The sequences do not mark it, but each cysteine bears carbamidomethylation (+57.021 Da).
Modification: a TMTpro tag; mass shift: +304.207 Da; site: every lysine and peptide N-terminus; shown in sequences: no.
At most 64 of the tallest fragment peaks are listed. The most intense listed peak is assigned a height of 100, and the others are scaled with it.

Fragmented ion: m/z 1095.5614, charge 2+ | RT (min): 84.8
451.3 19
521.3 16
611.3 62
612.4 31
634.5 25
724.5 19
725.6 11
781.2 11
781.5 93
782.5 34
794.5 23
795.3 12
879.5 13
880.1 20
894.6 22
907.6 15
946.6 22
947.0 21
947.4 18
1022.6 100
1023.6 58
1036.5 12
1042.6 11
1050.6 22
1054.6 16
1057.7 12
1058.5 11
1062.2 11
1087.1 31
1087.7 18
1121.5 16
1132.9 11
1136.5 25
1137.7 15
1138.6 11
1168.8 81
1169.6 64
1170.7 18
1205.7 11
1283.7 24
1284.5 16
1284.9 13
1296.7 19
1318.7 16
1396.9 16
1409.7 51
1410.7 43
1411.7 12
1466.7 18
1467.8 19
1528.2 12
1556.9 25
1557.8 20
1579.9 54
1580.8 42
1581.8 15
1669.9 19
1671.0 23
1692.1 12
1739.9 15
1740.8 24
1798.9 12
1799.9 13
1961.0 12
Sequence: SELCLDNCIGICK [99%]
Matched intensity: 75%
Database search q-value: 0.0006
Taxon: Macaca mulatta
Observed mass: 2189.108 Da
Fragment matches:
451.3 19 y1
521.3 16 b2
611.3 62 y2
612.4 31 y2 13C
634.5 25 b3
724.5 19 y3
725.6 11 y3 13C
781.2 11 n/a
781.5 93 y4
782.5 34 y4 13C
794.5 23 b4
795.3 12 b4 13C
879.5 13 a5
880.1 20 n/a
894.6 22 y5
907.6 15 b5
946.6 22 n/a
947.0 21 n/a
947.4 18 n/a
1022.6 100 b6
1023.6 58 b6 13C
1036.5 12 n/a
1042.6 11 n/a
1050.6 22 n/a
1054.6 16 y6
1057.7 12 n/a
1058.5 11 n/a
1062.2 11 n/a
1087.1 31 n/a
1087.7 18 n/a
1121.5 16 n/a
1132.9 11 n/a
1136.5 25 b7
1137.7 15 b7 13C
1138.6 11 n/a
1168.8 81 y7
1169.6 64 y7 13C
1170.7 18 n/a
1205.7 11 n/a
1283.7 24 y8
1284.5 16 y8 13C
1284.9 13 n/a
1296.7 19 b8
1318.7 16 n/a
1396.9 16 y9
1409.7 51 b9
1410.7 43 b9 13C
1411.7 12 n/a
1466.7 18 b10
1467.8 19 b10 13C
1528.2 12 n/a
1556.9 25 y10
1557.8 20 y10 13C
1579.9 54 b11
1580.8 42 b11 13C
1581.8 15 n/a
1669.9 19 y11
1671.0 23 y11 13C
1692.1 12 n/a
1739.9 15 b12
1740.8 24 n/a
1798.9 12 y12
1799.9 13 y12 13C
1961.0 12 n/a

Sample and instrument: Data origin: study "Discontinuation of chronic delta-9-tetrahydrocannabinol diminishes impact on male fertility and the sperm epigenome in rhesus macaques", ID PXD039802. The sample was prepared from Macaca mulatta. Seminal fluid proteins digested on S-Trap micro with trypsin, labelled with TMTpro 18-plex in two plexes with pooled references; 2D reversed-phase fractionation (20 fractions), 140-min LC, Orbitrap Fusion SPS-MS3. Conditions of this sample: run type: fraction series; material: seminal fluid; mixed conditions: pre-THC, moderate THC, heavy THC and post-discontinuation samples plus pooled reference. Enzyme used for proteolysis: trypsin. The peptides were measured on Orbitrap Fusion. Low-resolution MS/MS; allow 0.5 m/z on fragment masses.